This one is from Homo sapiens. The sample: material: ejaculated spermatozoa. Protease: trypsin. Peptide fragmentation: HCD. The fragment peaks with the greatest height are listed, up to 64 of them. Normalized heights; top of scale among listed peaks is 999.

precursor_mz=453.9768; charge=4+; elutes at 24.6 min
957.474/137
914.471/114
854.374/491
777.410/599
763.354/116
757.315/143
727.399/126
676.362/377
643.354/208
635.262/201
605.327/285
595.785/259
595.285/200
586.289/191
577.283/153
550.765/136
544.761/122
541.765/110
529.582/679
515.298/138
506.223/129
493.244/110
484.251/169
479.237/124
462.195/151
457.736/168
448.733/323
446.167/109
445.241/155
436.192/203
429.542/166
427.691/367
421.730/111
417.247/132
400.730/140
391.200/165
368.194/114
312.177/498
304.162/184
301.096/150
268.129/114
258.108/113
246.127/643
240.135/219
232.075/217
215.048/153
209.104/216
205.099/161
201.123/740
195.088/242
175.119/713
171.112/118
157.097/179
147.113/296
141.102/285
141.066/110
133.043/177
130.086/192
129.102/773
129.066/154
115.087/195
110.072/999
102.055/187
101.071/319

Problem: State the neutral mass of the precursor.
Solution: 1811.878 Da, the result of (m/z minus 1.00728) times 4.

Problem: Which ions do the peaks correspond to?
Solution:
m/z 175.119: y1
m/z 304.162: y2
m/z 417.247: y3
m/z 605.327: y5
m/z 676.362: y6
m/z 777.410: y7
m/z 914.471: y8
m/z 457.736: y8++
m/z 550.765: y10++
m/z 586.289: y11++
m/z 391.200: y11+++
m/z 448.733: y8-H2O++
m/z 484.251: y9-H2O++
m/z 541.765: y10-H2O++
m/z 577.283: y11-H2O++
m/z 240.135: b2-NH3
m/z 368.194: b3-NH3
m/z 595.785: b12-H2O++
m/z 101.071: a1
m/z 258.108: int(EGA)
m/z 102.055: imm E
m/z 110.072: imm H

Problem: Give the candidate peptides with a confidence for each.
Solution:
* QKQEGAADAHTASTLER 99%

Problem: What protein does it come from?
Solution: Signal peptide peptidase-like 2C (SPPL2C, Q8IUH8), residues 547 to 563.

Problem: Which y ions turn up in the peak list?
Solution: y1, y2, y3, y5, y6, y7, y8, y10 and y11.

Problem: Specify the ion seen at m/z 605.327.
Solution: The signal at m/z 605.327 corresponds to y5, namely the last 5 residues (STLER), charge 1+.